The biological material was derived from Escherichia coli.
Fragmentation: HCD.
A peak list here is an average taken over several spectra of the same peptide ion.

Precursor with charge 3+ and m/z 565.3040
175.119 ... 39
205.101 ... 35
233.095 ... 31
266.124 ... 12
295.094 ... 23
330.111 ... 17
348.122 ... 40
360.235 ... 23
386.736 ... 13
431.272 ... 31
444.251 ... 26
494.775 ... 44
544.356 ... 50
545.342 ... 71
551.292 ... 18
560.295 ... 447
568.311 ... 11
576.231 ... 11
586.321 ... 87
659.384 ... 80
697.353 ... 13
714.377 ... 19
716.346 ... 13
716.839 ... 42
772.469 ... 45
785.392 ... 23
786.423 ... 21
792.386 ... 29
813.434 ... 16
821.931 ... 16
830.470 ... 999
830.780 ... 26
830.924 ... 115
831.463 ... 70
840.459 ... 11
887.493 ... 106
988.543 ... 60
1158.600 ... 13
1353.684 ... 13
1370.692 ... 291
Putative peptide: M[Oxidation]SVIKMTDLDLAGKR
Probability: 75%
Runners-up: MSVIKM[Oxidation]TDLDLAGKR (prob. 25%)
Protein's organism: Escherichia coli
Labelled peaks (top candidate): 175.12 = y1 | 330.11 = int(MTD-H2O) | 348.12 = int(MTD) | 360.24 = y3 | 386.74 = y7(2+) | 431.27 = y4 | 444.25 = y8(2+) | 494.78 = y9(2+) | 544.36 = y5 | 551.29 = y10-H2O(2+) | 560.30 = y10(2+) | 659.38 = y6 | 772.47 = y7 | 887.49 = y8 | 988.54 = y9